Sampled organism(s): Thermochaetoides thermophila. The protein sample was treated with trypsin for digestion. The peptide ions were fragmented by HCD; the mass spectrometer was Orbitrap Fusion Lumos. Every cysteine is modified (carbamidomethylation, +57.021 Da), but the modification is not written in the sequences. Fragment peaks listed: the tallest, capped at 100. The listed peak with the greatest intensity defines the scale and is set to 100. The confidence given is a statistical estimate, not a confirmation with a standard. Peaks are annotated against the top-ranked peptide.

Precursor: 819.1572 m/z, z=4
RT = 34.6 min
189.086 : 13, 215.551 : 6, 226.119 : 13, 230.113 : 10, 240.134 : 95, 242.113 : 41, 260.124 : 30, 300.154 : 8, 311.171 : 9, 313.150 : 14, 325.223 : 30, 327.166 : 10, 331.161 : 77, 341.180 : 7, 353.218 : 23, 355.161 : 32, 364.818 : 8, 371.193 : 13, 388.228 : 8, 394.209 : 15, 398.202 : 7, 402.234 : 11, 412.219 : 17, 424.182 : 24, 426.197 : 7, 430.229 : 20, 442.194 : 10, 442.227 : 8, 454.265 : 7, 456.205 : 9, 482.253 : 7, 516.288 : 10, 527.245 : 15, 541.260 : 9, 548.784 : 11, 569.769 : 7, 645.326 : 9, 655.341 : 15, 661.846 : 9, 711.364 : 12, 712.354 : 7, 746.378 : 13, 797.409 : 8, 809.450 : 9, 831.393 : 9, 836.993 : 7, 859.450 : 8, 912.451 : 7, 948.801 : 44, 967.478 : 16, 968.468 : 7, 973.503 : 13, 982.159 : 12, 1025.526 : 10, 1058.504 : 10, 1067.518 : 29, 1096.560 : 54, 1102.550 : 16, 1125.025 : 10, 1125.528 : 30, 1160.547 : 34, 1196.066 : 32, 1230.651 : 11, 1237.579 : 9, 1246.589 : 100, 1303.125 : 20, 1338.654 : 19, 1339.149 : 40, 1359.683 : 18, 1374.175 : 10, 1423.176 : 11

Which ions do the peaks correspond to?
189.086 [b2]; 230.113 [internal-SAA]; 240.134 [internal-PAA]; 242.113 [b3-H2O]; 260.124 [b3]; 313.150 [b4-H2O]; 331.161 [b4]; 353.218 [internal-PAAI]; 388.228 [y4]; 402.234 [a5]; 412.219 [b5-H2O]; 430.229 [b5]; 454.265 [internal-PAAIT]; 516.288 [y5]; 645.326 [y6]; 746.378 [y7]; 831.393 [y23(3+)]; 859.450 [y8]; 948.801 [y27(3+)]; 967.478 [y17(2+)]; 973.503 [y9]; 1058.504 [y19-H2O(2+)]; 1067.518 [y19(2+)]; 1102.550 [y10]; 1125.025 [y20(2+)]; 1160.547 [y21(2+)]; 1196.066 [y22(2+)]; 1230.651 [y11]; 1237.579 [y23-H2O(2+)]; 1246.589 [y23(2+)]; 1303.125 [y24(2+)]; 1338.654 [y25(2+)]; 1339.149 [y25(2+)+i]; 1359.683 [y12]; 1374.175 [y26(2+)]

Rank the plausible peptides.
TSAAVPAAITAADAESEETKEKENITEQAAAR
Assignment confidence: 99%
Lower-ranked matches: none

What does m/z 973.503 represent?
For m/z 973.503, the assignment is y9: the last 9 residues (NITEQAAAR), charge 1+.

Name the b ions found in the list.
b2, b3, b4 and b5.

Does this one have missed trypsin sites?
Yes, 2; the enzyme did not cut after K20 and K22.